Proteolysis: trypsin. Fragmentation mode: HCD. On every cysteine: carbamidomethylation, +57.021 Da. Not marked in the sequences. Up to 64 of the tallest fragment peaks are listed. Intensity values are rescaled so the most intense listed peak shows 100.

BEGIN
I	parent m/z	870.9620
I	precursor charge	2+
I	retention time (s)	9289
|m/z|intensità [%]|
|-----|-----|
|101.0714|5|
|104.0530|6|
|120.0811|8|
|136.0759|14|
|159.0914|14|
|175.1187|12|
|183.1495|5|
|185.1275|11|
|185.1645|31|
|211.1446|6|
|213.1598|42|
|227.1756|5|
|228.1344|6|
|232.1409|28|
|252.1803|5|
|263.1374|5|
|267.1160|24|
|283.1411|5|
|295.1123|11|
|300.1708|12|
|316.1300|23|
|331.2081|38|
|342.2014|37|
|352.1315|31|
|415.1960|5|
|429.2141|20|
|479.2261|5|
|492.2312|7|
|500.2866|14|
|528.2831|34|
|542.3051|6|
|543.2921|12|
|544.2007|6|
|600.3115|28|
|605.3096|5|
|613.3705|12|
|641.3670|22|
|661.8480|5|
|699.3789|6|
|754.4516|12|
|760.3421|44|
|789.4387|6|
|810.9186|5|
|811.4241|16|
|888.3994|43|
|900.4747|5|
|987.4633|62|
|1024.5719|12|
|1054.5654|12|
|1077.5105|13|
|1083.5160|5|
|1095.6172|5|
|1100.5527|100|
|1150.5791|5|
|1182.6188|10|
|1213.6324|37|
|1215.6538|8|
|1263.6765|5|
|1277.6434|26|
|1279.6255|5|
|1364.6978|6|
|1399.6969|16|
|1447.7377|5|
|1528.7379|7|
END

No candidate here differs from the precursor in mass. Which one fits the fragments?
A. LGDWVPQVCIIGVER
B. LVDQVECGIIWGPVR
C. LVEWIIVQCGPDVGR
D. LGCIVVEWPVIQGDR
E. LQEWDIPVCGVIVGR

(C)
Count the b and y ions that match: 1 for A, 3 for B, 17 for C, 2 for D and 3 for E.

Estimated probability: 99%
Fragment matches:
1100.5527,y(10)+
987.4633,y(9)+
760.3421,y(7)+
888.3994,y(8)+
213.1598,b(2)+
331.2081,y(3)+
1213.6324,y(11)+
342.2014,b(3)+
528.2831,b(4)+
185.1645,a(2)+
232.1409,y(2)+
600.3115,y(6)+
316.1300,int. EW
641.3670,b(5)+
429.2141,y(4)-NH3+
1399.6969,y(12)+
500.2866,a(4)+
159.0914,W immonium
754.4516,b(6)+
613.3705,a(5)+
300.1708,int. WI
543.2921,y(5)+
175.1187,y(1)+
1528.7379,y(13)+
228.1344,int. VQ
415.1960,int. VEW
1083.5160,y(10)-NH3+
227.1756,int. II
101.0714,Q immonium